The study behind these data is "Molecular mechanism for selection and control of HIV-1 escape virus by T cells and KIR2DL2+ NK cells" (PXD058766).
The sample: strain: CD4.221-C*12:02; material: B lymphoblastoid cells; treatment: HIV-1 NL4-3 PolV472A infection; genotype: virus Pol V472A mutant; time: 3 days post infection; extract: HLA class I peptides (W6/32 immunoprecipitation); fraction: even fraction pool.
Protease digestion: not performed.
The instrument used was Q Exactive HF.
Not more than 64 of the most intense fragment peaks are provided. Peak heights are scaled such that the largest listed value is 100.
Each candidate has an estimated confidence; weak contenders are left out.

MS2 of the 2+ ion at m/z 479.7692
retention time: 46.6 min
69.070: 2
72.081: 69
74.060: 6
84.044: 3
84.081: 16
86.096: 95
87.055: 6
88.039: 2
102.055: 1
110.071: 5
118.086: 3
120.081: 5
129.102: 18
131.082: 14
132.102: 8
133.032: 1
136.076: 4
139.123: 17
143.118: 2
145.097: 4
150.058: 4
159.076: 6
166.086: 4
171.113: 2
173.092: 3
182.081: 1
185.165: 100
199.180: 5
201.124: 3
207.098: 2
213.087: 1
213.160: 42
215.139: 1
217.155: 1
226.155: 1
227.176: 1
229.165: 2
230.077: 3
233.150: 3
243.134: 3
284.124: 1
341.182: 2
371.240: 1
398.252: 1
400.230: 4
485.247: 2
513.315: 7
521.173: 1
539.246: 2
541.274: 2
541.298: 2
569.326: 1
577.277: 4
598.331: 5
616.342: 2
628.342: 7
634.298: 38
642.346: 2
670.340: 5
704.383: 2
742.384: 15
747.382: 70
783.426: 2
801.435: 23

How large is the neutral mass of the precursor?
(m/z − 1.00728) × 2 = 957.524 Da.

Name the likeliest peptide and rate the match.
{"RATALDNVV": "probable, 95%"}

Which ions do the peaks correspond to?
mz,ion
72.081,V immonium
74.060,T immonium
86.096,L/I immonium
87.055,N immonium
88.039,D immonium
118.086,y1
217.155,y2
400.230,b4
513.315,b5
541.298,y5-H2O
628.342,b6
742.384,b7

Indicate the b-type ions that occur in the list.
b4, b5, b6 and b7.

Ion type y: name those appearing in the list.
y1 and y2.